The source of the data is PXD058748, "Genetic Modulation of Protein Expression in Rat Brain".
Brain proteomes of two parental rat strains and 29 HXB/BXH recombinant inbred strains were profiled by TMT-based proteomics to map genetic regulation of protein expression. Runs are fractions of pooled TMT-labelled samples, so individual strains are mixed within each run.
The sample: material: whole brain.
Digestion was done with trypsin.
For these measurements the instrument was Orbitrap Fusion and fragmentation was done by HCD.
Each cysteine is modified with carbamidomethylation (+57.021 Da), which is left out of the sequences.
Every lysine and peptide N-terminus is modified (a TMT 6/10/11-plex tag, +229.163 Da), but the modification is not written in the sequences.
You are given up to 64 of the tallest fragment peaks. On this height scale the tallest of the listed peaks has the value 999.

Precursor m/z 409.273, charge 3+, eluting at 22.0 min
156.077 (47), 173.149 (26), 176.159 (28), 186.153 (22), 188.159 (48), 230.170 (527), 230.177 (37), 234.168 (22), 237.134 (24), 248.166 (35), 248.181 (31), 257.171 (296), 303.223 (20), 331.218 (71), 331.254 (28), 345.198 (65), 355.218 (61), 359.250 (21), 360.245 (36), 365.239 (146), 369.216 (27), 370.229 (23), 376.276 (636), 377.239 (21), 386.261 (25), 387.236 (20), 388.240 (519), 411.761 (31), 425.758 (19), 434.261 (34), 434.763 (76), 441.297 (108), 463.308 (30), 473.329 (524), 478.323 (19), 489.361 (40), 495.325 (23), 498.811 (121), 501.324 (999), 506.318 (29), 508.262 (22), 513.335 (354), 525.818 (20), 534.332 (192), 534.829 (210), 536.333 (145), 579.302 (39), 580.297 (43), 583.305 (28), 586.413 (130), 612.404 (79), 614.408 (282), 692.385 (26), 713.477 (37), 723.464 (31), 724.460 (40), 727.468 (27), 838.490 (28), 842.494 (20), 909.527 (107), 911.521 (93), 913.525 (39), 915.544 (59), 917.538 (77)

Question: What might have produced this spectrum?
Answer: TGLIVHK [high]

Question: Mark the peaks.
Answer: 230.170 tag ion | 237.134 internal-VH | 257.171 y2^2 | 303.223 a1 | 331.218 b1 | 359.250 y1-NH3 | 360.245 a2 | 370.229 b2-H2O | 376.276 y1 | 388.240 b2 | 473.329 a3 | 495.325 y2-H2O | 501.324 b3 | 513.335 y2 | 586.413 a4 | 612.404 y3 | 614.408 b4 | 713.477 b5